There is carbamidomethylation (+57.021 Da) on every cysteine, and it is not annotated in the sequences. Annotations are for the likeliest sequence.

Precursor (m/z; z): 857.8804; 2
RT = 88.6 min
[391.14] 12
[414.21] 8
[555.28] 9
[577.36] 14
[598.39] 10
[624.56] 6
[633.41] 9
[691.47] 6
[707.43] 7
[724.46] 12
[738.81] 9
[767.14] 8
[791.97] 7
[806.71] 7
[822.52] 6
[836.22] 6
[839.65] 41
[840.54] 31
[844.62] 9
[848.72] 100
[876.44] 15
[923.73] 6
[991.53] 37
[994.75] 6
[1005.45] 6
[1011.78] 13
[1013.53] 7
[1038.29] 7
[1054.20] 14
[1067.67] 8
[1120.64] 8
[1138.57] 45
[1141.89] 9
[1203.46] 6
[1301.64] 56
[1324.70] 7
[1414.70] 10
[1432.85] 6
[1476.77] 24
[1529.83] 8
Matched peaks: 391.14 -> y3 +SER | 633.41 -> y5 +EL | 876.44 -> y7 +NE | 991.53 -> y8 +D | 1138.57 -> y9 +F | 1301.64 -> y10 +Y | 1414.70 -> y11 +I | 1529.83 -> y12 +D | 414.21 -> b4 | 577.36 -> b5 +Y | 724.46 -> b6 +F | 1324.70 -> b11 | 1120.64 -> y9-H2O | 791.97 -> y13-H2O 2+ | 707.43 -> b6-NH3 | 822.52 -> b7-NH3 | 848.72 -> precursor-H2O 2+
Proposed sequence: NADIYFDNEELSER - 99%
PTMs: none
Molecular formula: C73H107N19O29
Matched intensity: 59%
Backbone bonds with an ion: 8 of 13
Protein match: assimilatory sulfite reductase (NADPH) (NWMN_2518, A0A0H3KFA9)
Position in protein: 357-370
Protein's organism: Staphylococcus aureus

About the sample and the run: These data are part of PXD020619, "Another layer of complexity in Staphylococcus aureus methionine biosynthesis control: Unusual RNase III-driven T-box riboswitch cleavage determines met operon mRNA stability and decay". Sample origin: Staphylococcus aureus subsp. aureus str. Newman. Enzyme used for proteolysis: trypsin. For these spectra the fragmentation method was CID. Fragment tolerance: 0.5 m/z.